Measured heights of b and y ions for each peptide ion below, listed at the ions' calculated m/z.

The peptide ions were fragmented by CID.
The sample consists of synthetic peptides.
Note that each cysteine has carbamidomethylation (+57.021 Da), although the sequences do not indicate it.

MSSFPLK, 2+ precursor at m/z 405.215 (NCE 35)
(147.1128, 2) <y1>;(219.0798, 25) <b2>;(252.6627, 1) <y4^2+>;(260.1969, 1) <y2>;(296.1787, 1) <y5^2+>
(306.1118, 1) <b3>;(339.6947, 1) <y6^2+>;(357.2496, 8) <y3>;(453.1802, 1) <b4>;(504.3181, 6) <y4>
(550.2330, 1) <b5>;(591.3501, 72) <y5>;(663.3171, 3) <b6>;(678.3821, 100) <y6>

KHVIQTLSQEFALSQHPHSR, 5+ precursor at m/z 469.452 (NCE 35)
(133.7415, 1) <y3^3+>;(160.1094, 1) <b4^3+>;(166.0924, 1) <y4^3+>;(175.1190, 2) <y1>;(183.1184, 1) <b3^2+>
(200.1086, 1) <y3^2+>;(202.7956, 1) <b5^3+>;(239.6604, 1) <b4^2+>;(248.6350, 2) <y4^2+>;(254.4649, 1) <y6^3+>
(262.1510, 2) <y2>;(266.1612, 1) <b2>;(274.1728, 1) <b7^3+>;(283.4756, 1) <y7^3+>;(303.1835, 1) <b8^3+>
(317.1644, 2) <y5^2+>;(321.1703, 15) <y8^3+>;(344.8493, 12) <y9^3+>;(345.8697, 3) <b9^3+>;(354.2136, 2) <b6^2+>
(365.2296, 2) <b3>;(381.1937, 6) <y6^2+>;(388.8839, 23) <b10^3+>;(393.8721, 30) <y10^3+>;(399.2099, 3) <y3>
(410.7556, 5) <b7^2+>;(424.7097, 62) <y7^2+>;(437.9067, 20) <b11^3+>;(454.2716, 22) <b8^2+>;(461.5858, 29) <b12^3+>
(478.3136, 2) <b4>;(481.2518, 62) <y8^2+>;(496.2627, 8) <y4>;(499.2804, 9) <b13^3+>;(508.5832, 4) <y13^3+>
(516.7703, 94) <y9^2+>;(518.3009, 24) <b9^2+>;(528.2911, 8) <b14^3+>;(546.2778, 3) <y14^3+>;(570.9773, 3) <b15^3+>
(579.9604, 3) <y15^3+>;(582.8222, 100) <b10^2+>;(590.3045, 42) <y10^2+>;(606.3722, 4) <b5>;(616.6636, 3) <b16^3+>
(622.6466, 2) <y16^3+>;(633.3216, 2) <y5>;(654.8258, 5) <y11^2+>;(656.3564, 35) <b11^2+>;(660.3413, 2) <y17^3+>
(691.8750, 33) <b12^2+>;(693.3641, 10) <y18^3+>;(707.4199, 1) <b6>;(723.7115, 1) <b19^3+>;(748.4170, 1) <b13^2+>
(761.3801, 1) <y6>;(762.3711, 1) <y13^2+>;(818.9131, 1) <y14^2+>;(820.5040, 1) <b7>;(848.4122, 1) <y7>
(869.4370, 1) <y15^2+>;(907.5359, 1) <b8>;(924.4918, 1) <b16^2+>;(933.4663, 1) <y16^2+>;(1035.5946, 1) <b9>
(1164.6372, 1) <b10>

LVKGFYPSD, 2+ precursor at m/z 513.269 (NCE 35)
(199.6417, 1) <b4^2+>;(213.1598, 14) <b2>;(221.0768, 4) <y2>;(273.1759, 1) <b5^2+>;(318.1296, 81) <y3>
(341.2547, 3) <b3>;(354.7076, 1) <b6^2+>;(398.2762, 2) <b4>;(403.2340, 14) <b7^2+>;(407.1925, 1) <y7^2+>
(446.7500, 33) <b8^2+>;(456.7267, 1) <y8^2+>;(481.1929, 39) <y4>;(545.3446, 35) <b5>;(628.2613, 1) <y5>
(685.2828, 8) <y6>;(708.4079, 100) <b6>;(805.4607, 2) <b7>;(813.3777, 59) <y7>;(892.4927, 7) <b8>
(912.4462, 2) <y8>

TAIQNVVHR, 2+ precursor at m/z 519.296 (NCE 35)
(173.0921, 6) <b2>;(175.1190, 14) <y1>;(286.1761, 6) <b3>;(312.1779, 20) <y2>;(376.7117, 4) <y6^2+>
(411.2463, 30) <y3>;(414.2347, 4) <b4>;(432.2403, 4) <b8^2+>;(433.2538, 64) <y7^2+>;(468.7723, 10) <y8^2+>
(510.3147, 100) <y4>;(528.2776, 1) <b5>;(624.3576, 30) <y5>;(627.3461, 7) <b6>;(726.4145, 3) <b7>
(752.4162, 32) <y6>;(863.4734, 12) <b8>;(865.5002, 9) <y7>;(936.5374, 1) <y8>

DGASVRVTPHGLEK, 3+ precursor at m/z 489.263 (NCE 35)
(147.1128, 3) <y1>;(173.0557, 16) <b2>;(195.1234, 1) <y3^2+>;(244.0928, 13) <b3>;(276.1554, 2) <y2>
(292.1635, 4) <y5^2+>;(293.6508, 2) <b6^2+>;(331.1248, 7) <b4>;(340.6899, 24) <y6^2+>;(343.1850, 4) <b7^2+>
(389.2395, 8) <y3>;(391.2138, 3) <y7^2+>;(393.7089, 12) <b8^2+>;(430.1932, 1) <b5>;(440.7480, 5) <y8^2+>
(442.2352, 3) <b9^2+>;(446.2609, 16) <y4>;(510.7647, 10) <b10^2+>;(518.7985, 9) <y9^2+>;(539.2755, 7) <b11^2+>
(568.3328, 29) <y10^2+>;(583.3198, 8) <y5>;(586.2944, 4) <b6>;(595.8174, 9) <b12^2+>;(611.8488, 100) <y11^2+>
(647.3673, 77) <y12^2+>;(660.3387, 40) <b13^2+>;(675.8781, 18) <y13^2+>;(680.3726, 56) <y6>;(685.3628, 7) <b7>
(781.4203, 3) <y7>;(786.4105, 12) <b8>;(880.4887, 2) <y8>;(883.4632, 1) <b9>;(1020.5221, 1) <b10>
(1077.5436, 1) <b11>

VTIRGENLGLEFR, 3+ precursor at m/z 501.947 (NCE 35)
(161.5973, 1) <y2^2+>;(175.1190, 1) <y1>;(201.1234, 5) <b2>;(226.1186, 1) <y3^2+>;(235.6579, 1) <b4^2+>
(264.1686, 1) <b5^2+>;(282.6606, 5) <y4^2+>;(311.1714, 5) <y5^2+>;(314.2074, 1) <b3>;(322.1874, 15) <y2>
(328.6899, 1) <b6^2+>;(367.7134, 6) <y6^2+>;(385.7114, 9) <b7^2+>;(424.7349, 5) <y7^2+>;(442.2534, 51) <b8^2+>
(451.2299, 41) <y3>;(470.3085, 2) <b4>;(470.7642, 28) <b9^2+>;(489.2562, 1) <y8^2+>;(517.7669, 1) <y9^2+>
(527.3062, 13) <b10^2+>;(527.3300, 13) <b5>;(564.3140, 29) <y4>;(591.8275, 11) <b11^2+>;(595.8174, 4) <y10^2+>
(621.3355, 100) <y5>;(652.3595, 29) <y11^2+>;(656.3726, 4) <b6>;(665.3617, 1) <b12^2+>;(702.8834, 18) <y12^2+>
(734.4196, 4) <y6>;(770.4155, 16) <b7>;(848.4625, 1) <y7>;(883.4996, 6) <b8>;(940.5211, 7) <b9>
(1034.5265, 1) <y9>;(1053.6051, 1) <b10>;(1182.6477, 1) <b11>

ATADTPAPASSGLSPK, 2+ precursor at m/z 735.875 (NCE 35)
(244.1292, 2) <b3>;(244.1656, 2) <y2>;(331.1976, 4) <y3>;(359.1561, 4) <b4>;(422.2322, 1) <y9^2+>
(444.2816, 1) <y4>;(457.7507, 1) <y10^2+>;(460.2038, 26) <b5>;(501.3031, 2) <y5>;(506.2771, 6) <y11^2+>
(556.8010, 8) <y12^2+>;(557.2566, 8) <b6>;(588.3351, 2) <y6>;(614.3144, 1) <y13^2+>;(628.2937, 7) <b7>
(649.8329, 6) <y14^2+>;(675.3672, 3) <y7>;(700.3568, 1) <y15^2+>;(725.3464, 1) <b8>;(746.4043, 1) <y8>
(796.3835, 1) <b9>;(843.4570, 33) <y9>;(883.4156, 1) <b10>;(914.4942, 5) <y10>;(970.4476, 1) <b11>
(1011.5469, 100) <y11>;(1027.4691, 1) <b12>;(1112.5946, 9) <y12>;(1140.5531, 4) <b13>;(1227.5852, 7) <b14>
(1227.6216, 7) <y13>;(1298.6587, 1) <y14>;(1324.6379, 1) <b15>